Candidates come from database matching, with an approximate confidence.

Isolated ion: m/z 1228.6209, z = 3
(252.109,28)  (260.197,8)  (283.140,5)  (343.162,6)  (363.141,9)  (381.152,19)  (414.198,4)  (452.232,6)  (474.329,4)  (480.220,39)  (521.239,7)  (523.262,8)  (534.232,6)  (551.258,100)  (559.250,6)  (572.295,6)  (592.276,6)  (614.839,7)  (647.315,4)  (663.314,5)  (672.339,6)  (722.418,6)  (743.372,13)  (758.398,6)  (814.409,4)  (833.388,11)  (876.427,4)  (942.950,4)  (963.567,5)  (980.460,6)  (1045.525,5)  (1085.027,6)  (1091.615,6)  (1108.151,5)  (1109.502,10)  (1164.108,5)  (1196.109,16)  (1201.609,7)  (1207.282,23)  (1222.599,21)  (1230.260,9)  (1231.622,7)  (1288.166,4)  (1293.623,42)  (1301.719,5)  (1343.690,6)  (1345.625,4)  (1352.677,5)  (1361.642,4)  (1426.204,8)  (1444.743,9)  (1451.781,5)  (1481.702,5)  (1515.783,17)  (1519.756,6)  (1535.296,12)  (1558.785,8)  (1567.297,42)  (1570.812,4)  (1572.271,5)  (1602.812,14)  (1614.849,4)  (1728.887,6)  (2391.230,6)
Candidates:
1. HNEVAPGQFEIAPFFEAANVASDH(+15.99)QQLLM(+15.99)TVLK	outside chance, 20%
2. HNEVAPGQFEIAPFFEAANVASDH(+15.99)QQLIM(+15.99)TVLK	outside chance, 20%
3. anything else	uncertain, 60%
Observed mass: 3682.841 Da
Fragment ions under the best match: b5 = 551.258, y28++ = 1567.297, b12 = 1293.623, b4 = 480.220, b2 = 252.109, parent-CH4SO+++ = 1207.282, b3 = 381.152, y13 = 1515.783, y21++ = 1196.109, y29++ = 1602.812, y28-CH4SO++ = 1535.296, b8 = 833.388, b10 = 1109.502, y12 = 1444.743, b3-H2O = 363.141, y28-NH3++ = 1558.785, a5 = 523.262, y2 = 260.197, internal PFFE = 521.239, y22++ = 1231.622, b20++ = 1085.027, internal PGQFEI = 672.339, b5-NH3 = 534.232, y24-H2O++ = 1343.690, b9 = 980.460, internal NEV = 343.162, internal PGQFE = 559.250, y15 = 1728.887, y13++ = 758.398, internal PFFEA = 592.276, y13-CH4SO = 1451.781, y21-CH4SO++ = 1164.108, y24++ = 1352.677, internal PFFEAA = 663.314, internal PGQ = 283.140, y23++ = 1288.166, b12++ = 647.315, internal NEVA = 414.198, b17++ = 942.950, y14 = 1614.849, y29-CH4SO++ = 1570.812

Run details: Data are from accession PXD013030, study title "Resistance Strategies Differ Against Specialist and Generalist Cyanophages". Sample details: organism: Synechococcus; treatment: cyanophage infection. Protease used: trypsin. Instrument: Q Exactive (fragmentation by HCD).